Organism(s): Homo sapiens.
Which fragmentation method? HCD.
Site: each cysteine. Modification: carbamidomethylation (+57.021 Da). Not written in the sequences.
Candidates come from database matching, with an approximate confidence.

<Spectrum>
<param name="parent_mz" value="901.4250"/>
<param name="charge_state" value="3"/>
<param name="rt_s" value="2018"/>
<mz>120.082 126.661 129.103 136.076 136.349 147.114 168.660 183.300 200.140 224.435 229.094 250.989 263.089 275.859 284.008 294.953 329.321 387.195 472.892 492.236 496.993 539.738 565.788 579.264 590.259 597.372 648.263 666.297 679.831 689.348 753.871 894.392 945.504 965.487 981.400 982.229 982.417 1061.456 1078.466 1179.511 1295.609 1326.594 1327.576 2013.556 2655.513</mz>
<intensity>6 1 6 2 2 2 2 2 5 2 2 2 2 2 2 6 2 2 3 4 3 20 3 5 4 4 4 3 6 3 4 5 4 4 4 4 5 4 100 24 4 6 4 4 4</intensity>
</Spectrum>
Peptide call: DLKQLFMSANNNFTPSNNSSSEEK
Reliability: 0.90
Mods: none
Chemical formula: C113H176N32O43S
Calculated mass: 2701.2290 Da
Error: +8.9 ppm
Bond coverage: 9 of 23
Neutral mass: 2701.253 Da
Stretches of unproven order: D1-N12, S21-E23
Matched peaks: y10+ (1078.47), y11+ (1179.51), y10++ (539.74), imm(F) (120.08), y1-H2O+ (129.10), y12+ (1326.59), b12-H2O++ (679.83), y5+ (579.26), y8+ (894.39), b13-NH3++ (753.87), y11++ (590.26), b8-H2O+ (945.50), y9+ (981.40), y10-NH3+ (1061.46), y4+ (492.24), b10-H2O++ (565.79), y6+ (666.30), int. NN (229.09), y1+ (147.11)